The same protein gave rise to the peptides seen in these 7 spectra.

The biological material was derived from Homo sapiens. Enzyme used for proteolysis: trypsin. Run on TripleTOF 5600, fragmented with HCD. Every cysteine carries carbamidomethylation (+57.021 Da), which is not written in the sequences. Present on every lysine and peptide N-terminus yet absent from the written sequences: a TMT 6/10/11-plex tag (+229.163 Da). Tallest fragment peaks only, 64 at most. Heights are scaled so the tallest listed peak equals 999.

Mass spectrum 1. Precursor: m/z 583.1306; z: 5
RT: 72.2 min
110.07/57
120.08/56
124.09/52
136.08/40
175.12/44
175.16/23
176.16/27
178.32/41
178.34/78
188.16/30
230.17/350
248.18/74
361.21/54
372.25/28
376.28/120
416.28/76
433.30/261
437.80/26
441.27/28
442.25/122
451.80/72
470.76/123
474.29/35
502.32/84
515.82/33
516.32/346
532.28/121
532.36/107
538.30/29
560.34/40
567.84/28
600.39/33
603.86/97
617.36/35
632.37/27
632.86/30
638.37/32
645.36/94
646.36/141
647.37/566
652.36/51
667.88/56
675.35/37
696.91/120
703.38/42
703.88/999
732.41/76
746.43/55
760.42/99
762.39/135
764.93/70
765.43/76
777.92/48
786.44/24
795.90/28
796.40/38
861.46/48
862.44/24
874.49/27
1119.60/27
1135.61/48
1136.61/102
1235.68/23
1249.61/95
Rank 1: MLKAEMEDLVSSKDDVGK
P(correct): 0.99
Ions assigned:
mz,ion
230.17,cleaved tag
361.21,b1
376.28,y1
416.28,b3 2+
433.30,y2
451.80,b4 2+
474.29,b2
516.32,b5 2+
532.36,y3
603.86,y7 2+
638.37,y8-H2O 2+
646.36,b7 2+
647.37,y8 2+
675.35,int SKDD
696.91,y9 2+
703.88,b8 2+
760.42,b9 2+

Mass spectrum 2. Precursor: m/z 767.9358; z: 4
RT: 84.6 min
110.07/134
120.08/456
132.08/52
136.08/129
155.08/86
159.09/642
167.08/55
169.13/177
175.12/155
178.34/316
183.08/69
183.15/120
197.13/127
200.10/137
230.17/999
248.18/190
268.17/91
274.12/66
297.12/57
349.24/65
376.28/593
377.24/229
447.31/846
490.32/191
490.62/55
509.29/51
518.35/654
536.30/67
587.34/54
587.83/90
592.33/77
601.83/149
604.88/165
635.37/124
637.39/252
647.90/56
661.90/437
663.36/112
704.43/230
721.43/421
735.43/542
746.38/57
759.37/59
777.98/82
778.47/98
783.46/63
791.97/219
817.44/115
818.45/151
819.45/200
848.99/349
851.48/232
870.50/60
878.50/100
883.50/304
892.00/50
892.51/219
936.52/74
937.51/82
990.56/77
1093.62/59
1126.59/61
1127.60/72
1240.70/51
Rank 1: FLFVDKNFINSPVAQADWAAK
P(correct): 0.99
Ions assigned:
mz,ion
120.08,Imm-F
159.09,Imm-W
169.13,int PV-CO
197.13,int PV
200.10,int AQ
230.17,cleaved tag
268.17,int PVA
349.24,a1
376.28,y1
377.24,b1
447.31,y2
490.32,b2
518.35,y3
604.88,b6 2+
637.39,b3
661.90,b7 2+
704.43,y4
735.43,b8 2+
783.46,b9-NH3 2+
791.97,b9 2+
819.45,y5
848.99,b10 2+
851.48,b5
883.50,b11-H2O 2+
892.51,b11 2+
990.56,b13 2+

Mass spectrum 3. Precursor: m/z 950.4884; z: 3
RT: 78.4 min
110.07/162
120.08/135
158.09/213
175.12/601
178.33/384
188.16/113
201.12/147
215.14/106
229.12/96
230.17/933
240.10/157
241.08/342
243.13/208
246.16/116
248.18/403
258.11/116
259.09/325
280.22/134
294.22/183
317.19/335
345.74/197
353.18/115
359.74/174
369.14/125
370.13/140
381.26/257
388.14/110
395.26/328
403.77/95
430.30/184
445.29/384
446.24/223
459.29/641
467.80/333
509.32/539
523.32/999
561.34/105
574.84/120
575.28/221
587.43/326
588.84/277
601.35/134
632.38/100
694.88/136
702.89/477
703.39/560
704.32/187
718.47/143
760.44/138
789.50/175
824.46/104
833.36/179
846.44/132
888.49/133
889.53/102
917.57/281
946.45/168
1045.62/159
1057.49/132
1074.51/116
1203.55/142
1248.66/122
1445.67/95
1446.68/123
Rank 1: KMAQQMLDLEEQLEEEEAAR
P(correct): 0.99
Ions assigned:
mz,ion
158.09,y1-NH3
175.12,y1
201.12,int LD-CO
215.14,int LE-CO
229.12,int LD
230.17,cleaved tag
240.10,int EQ-H2O
241.08,int EE-H2O
243.13,int LE
246.16,y2
258.11,int EQ
259.09,int EE
294.22,b1 2+
317.19,y3
359.74,b2 2+
370.13,int EEE-H2O
388.14,int EEE
395.26,b3 2+
446.24,y4
459.29,b4 2+
523.32,b5 2+
575.28,y5
587.43,b1
588.84,b6 2+
702.89,b8 2+
703.39,b8 2+ isotope
704.32,y6
718.47,b2
789.50,b3
833.36,y7
917.57,b4
946.45,y8
1045.62,b5
1057.49,y9-NH3
1074.51,y9
1203.55,y10
1445.67,y12
1446.68,y12 isotope

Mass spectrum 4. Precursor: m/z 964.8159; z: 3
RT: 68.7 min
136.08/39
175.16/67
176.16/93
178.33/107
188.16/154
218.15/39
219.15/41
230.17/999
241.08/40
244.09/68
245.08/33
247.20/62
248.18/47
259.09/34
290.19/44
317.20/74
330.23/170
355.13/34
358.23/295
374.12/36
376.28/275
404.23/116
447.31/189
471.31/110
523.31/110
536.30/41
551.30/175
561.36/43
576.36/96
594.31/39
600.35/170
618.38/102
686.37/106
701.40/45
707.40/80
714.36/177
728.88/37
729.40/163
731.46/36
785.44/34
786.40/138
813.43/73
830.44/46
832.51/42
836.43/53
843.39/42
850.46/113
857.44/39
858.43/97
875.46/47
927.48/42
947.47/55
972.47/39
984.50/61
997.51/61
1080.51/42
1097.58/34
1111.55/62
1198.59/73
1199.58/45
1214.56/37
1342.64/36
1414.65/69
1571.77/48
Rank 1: QLEEERNSLQDQLDEEMEAK
P(correct): 0.99
Ions assigned:
mz,ion
230.17,cleaved tag
330.23,a1
358.23,b1
374.12,int DEE
376.28,y1
447.31,y2
471.31,b2
576.36,y3
600.35,b3
701.40,a4
707.40,y4
728.88,b10 2+
729.40,b4
786.40,b11 2+
830.44,a5
836.43,y5
858.43,b5
947.47,y6-H2O
997.51,b6-NH3
1080.51,y7
1111.55,b7-NH3
1198.59,b8-NH3
1214.56,b18-H2O 2+

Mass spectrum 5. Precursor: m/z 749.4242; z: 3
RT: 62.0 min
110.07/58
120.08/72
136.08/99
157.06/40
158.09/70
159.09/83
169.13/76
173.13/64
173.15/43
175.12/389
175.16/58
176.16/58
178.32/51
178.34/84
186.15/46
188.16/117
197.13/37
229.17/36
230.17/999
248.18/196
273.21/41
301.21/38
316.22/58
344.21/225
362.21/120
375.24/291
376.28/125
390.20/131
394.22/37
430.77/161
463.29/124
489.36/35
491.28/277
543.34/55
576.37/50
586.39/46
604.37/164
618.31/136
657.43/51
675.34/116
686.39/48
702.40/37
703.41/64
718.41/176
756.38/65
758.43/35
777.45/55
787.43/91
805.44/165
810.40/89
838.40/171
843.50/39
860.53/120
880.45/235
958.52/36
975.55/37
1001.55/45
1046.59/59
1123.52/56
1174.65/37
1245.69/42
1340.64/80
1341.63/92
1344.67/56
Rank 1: NFINSPVAQADWAAKR
P(correct): 0.99
Ions assigned:
mz,ion
120.08,Imm-F
158.09,y1-NH3
159.09,Imm-W
175.12,y1
230.17,cleaved tag
316.22,a1
344.21,b1
430.77,y5 2+
463.29,a2
491.28,b2
576.37,a3
586.39,y3-NH3
604.37,b3
657.43,y4-NH3
718.41,b4
777.45,a5
787.43,b5-H2O
805.44,b5
843.50,y5-NH3
860.53,y5
975.55,y6
1046.59,y7
1174.65,y8
1245.69,y9

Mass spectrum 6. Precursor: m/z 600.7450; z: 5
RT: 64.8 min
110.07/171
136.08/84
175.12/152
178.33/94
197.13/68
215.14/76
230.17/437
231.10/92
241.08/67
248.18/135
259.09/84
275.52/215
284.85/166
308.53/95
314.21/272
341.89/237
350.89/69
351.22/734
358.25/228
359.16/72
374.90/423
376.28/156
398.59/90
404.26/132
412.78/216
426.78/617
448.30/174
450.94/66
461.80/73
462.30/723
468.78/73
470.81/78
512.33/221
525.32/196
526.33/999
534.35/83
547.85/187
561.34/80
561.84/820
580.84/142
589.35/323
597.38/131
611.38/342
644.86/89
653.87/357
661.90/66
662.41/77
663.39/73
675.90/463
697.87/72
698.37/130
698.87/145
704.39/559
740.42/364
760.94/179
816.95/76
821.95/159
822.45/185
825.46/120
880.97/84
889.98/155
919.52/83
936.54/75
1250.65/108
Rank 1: QKHAQAVEELTEQLEQFKR
P(correct): 0.99
Ions assigned:
mz,ion
110.07,Imm-H
175.12,y1
197.13,int LT-H2O
215.14,int LT
230.17,cleaved tag
231.10,int TE
241.08,int EE-H2O
259.09,int EE
284.85,b3 3+
308.53,b4 3+
351.22,b5 3+
358.25,b2 2+
359.16,int TEQ
374.90,b6 3+
404.26,y4 2+
426.78,b3 2+
450.94,b8 3+
462.30,b4 2+
468.78,y5 2+
525.32,y6 2+
526.33,b5 2+
561.84,b6 2+
580.84,y7-NH3 2+
589.35,y7 2+
611.38,b7 2+
644.86,y8-H2O 2+
653.87,y8 2+
675.90,b8 2+
704.39,y9 2+
740.42,b9 2+
760.94,y10 2+
825.46,y11 2+
880.97,y12-H2O 2+
889.98,y12 2+
919.52,y5-NH3
936.54,y5

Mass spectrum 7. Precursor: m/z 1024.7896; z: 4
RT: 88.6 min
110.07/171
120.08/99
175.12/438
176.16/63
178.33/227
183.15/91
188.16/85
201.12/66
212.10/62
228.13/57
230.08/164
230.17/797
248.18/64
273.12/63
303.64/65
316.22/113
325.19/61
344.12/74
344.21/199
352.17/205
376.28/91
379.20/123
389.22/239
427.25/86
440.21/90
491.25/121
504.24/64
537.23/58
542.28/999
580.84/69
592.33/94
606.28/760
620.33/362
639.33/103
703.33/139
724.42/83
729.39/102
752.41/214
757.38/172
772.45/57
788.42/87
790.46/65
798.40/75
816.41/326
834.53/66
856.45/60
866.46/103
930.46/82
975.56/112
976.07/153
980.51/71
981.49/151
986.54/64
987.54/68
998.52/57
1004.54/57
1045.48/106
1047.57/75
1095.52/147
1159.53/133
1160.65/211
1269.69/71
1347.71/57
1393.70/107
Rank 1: NM[Oxidation]DPLNDNVTSLLNASSDKFVADLWKDVDR
P(correct): 0.99
Ions assigned:
mz,ion
120.08,Imm-F
175.12,y1
230.17,cleaved tag
273.12,y2-NH3
316.22,a1
325.19,int PLN
344.12,int NDN
344.21,b1
389.22,y3
427.25,b2-CH4SO
440.21,int DPLN
491.25,b2
504.24,y4
542.28,b3-CH4SO
580.84,y7 2+
606.28,b3
639.33,b4-CH4SO
703.33,b4
752.41,b5-CH4SO
772.45,int DLWK
788.42,y11-NH3 2+
798.40,b5-H2O
816.41,b5
866.46,b6-CH4SO
930.46,b6
975.56,y12 2+
976.07,y12 2+ isotope
981.49,b7-CH4SO
1045.48,b7
1095.52,b8-CH4SO
1159.53,b8

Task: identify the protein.
Myosin-11 (MYH11, P35749).